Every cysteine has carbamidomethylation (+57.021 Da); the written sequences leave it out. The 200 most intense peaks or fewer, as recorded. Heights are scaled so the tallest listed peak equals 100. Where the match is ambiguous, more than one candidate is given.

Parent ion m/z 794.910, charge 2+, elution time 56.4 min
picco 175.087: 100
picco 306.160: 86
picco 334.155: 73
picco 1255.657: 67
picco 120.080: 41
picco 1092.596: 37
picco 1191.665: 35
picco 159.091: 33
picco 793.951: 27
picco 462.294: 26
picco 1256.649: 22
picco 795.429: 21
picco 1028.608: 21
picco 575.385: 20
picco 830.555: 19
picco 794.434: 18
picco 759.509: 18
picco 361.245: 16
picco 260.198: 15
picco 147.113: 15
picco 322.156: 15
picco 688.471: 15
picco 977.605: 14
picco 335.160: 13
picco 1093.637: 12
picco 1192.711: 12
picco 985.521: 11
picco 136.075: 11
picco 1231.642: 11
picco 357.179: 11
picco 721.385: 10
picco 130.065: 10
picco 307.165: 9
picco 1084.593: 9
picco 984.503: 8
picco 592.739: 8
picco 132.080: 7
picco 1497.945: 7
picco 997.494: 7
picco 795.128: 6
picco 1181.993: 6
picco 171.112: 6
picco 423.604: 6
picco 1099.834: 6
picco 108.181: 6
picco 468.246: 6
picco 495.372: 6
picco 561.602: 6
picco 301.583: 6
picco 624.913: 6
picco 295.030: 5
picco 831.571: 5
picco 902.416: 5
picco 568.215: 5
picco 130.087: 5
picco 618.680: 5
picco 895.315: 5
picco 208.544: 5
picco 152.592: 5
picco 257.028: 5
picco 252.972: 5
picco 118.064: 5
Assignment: FWYDM(ox)AALLTTIK
Confidence: almost certain
Intensity explained: 55%
Backbone bonds with an ion: 10 of 12
Stretches of unproven order: D4-A6
Ions assigned:
mz,ion
147.113,y1
260.198,y2
361.245,y3
462.294,y4
575.385,y5
688.471,y6
759.509,y7
1092.596,y10
1255.657,y11
721.385,y12(2+)
334.155,b2
130.087,y1-NH3
1028.608,y10-CH4SO
1191.665,y11-CH4SO
306.160,a2
120.080,immonium F
136.075,immonium Y
159.091,immonium W
307.165,a2 13C
335.160,b2 13C

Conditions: Species sampled: Homo sapiens. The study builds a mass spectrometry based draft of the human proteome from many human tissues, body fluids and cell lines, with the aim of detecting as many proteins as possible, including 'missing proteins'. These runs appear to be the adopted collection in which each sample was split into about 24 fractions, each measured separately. The protease used was trypsin. Fragmentation: HCD.